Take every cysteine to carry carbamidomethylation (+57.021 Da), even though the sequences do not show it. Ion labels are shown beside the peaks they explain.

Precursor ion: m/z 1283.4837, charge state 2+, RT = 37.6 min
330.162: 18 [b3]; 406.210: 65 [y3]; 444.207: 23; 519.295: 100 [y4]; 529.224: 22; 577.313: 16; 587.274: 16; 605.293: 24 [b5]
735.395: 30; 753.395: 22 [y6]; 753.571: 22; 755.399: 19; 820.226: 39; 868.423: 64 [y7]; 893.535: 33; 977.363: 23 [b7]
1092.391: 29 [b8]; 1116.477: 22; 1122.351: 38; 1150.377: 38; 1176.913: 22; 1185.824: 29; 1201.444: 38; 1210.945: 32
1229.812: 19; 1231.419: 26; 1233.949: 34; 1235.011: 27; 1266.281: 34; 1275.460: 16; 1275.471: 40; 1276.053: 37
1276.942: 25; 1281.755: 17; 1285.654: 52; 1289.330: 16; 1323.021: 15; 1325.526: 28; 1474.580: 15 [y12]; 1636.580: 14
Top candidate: TIDQFEY(ph)DGCDNCDAYLQMK [fairly confident]
Calculated mass: 2564.9535 Da | Mass error: -0.3 ppm | Bonds covered: 8 of 19 | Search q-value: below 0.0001 | Source protein: Transcription elongation factor SPT4 (SUPT4H1, P63272) | Protein's organism: Homo sapiens | Observed mass: 2564.953 Da | Residues the ladder does not order: T1-D3, Q4-F5, E6-Y7, G9-C13, A15-Y16, Q18-K20

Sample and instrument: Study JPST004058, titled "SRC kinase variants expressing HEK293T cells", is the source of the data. The specimen is from Homo sapiens. Experimental condition: strain: HEK293T; material: cell lysate; extract: TiO2 phosphopeptide enrichment. The peptides result from digestion with trypsin.